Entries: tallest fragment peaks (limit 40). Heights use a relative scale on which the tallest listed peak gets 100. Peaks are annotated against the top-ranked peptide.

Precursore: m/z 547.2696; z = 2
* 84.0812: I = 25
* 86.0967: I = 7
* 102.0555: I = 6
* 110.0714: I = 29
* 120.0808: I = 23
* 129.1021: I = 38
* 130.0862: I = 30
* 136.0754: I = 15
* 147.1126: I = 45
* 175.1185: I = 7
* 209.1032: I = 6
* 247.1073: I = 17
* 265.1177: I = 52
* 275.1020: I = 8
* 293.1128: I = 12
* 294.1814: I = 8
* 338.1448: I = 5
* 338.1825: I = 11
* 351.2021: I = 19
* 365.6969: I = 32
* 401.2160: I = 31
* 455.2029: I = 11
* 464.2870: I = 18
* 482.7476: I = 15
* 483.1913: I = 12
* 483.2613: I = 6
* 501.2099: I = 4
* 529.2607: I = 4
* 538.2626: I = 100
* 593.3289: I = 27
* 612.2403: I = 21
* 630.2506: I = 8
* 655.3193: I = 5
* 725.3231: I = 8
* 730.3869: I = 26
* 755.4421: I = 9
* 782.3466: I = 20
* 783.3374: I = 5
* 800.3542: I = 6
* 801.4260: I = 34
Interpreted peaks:
| m/z | ion |
|---|---|
| 147.1126 | y1 |
| 294.1814 | y2 |
| 351.2021 | y3 |
| 464.2870 | y4 |
| 593.3289 | y5 |
| 730.3869 | y6 |
| 365.6969 | y6^2 |
| 801.4260 | y7 |
| 401.2160 | y7^2 |
| 482.7476 | y8^2 |
| 293.1128 | b2 |
| 501.2099 | b4 |
| 630.2506 | b5 |
| 800.3542 | b7 |
| 129.1021 | y1-H2O |
| 130.0862 | y1-NH3 |
| 275.1020 | b2-H2O |
| 612.2403 | b5-H2O |
| 725.3231 | b6-H2O |
| 782.3466 | b7-H2O |
| 102.0555 | a1 |
| 265.1177 | a2 |
| 538.2626 | p-H2O^2 |
| 209.1032 | int. AH |
| 338.1448 | int. AHE |
| 84.0812 | K-NH3 immonium |
| 86.0967 | L/I immonium |
| 110.0714 | H immonium |
| 120.0808 | F immonium |
| 136.0754 | Y immonium |
Rank 1: EYAHEIGFK
Probability correct: 99%
Mods: none
Theoretical neutral mass: 1092.5240 Da
Intensity explained: 89%
Cleavages seen: 8 of 8
Order not shown by the fragments: none

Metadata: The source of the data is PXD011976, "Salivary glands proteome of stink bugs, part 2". Source organism: Nezara viridula. Salivary gland proteomes of two phytophagous stink bugs, the invasive brown marmorated stink bug and the native southern green stink bug, were characterised by LC-MS/MS to compare salivary protein functions relevant to plant-insect interactions. This part of the dataset holds the southern green stink bug sample. The sample: material: salivary glands; sex and stage: mature female; extract: soluble protein extract, trypsin digest. enzyme=trypsin. Mass spectrometer: Q Exactive Plus.